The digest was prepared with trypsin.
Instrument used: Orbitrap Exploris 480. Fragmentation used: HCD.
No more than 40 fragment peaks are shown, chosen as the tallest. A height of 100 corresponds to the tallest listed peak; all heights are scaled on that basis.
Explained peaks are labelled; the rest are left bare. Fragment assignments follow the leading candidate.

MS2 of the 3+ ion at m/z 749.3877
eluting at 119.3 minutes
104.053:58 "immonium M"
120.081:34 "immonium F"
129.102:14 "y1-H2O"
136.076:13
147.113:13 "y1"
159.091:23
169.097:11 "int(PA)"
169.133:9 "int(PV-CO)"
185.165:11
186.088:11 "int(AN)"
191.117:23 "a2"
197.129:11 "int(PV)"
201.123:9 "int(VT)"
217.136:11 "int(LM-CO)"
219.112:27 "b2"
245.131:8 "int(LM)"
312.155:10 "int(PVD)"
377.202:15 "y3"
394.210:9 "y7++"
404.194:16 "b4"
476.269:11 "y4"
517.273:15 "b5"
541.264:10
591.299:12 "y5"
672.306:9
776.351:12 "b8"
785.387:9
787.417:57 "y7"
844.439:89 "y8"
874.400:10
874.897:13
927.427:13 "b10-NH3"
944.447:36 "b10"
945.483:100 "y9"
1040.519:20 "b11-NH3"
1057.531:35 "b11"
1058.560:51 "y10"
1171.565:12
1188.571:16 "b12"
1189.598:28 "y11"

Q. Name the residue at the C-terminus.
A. It is lysine (K).

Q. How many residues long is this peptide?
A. Length: 22 residues.

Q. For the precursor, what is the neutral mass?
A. 2245.141 Da; that is (m/z − 1.00728) times 3.

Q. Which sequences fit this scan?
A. AFANIGSDPALMLTGPVDVTEK
Estimated probability: 99%
Competing matches: none

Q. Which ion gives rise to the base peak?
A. The identity of the m/z 945.483 peak is y9: the last 9 residues (TGPVDVTEK), charge 1+.

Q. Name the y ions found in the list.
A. y1, y3, y4, y5, y7, y8, y9, y10 and y11.

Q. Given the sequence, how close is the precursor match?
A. The error is +5.0 ppm, given a calculated m/z of 749.3840.

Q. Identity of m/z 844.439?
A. Identity of m/z 844.439: y8 - the last 8 residues (GPVDVTEK), charge 1+.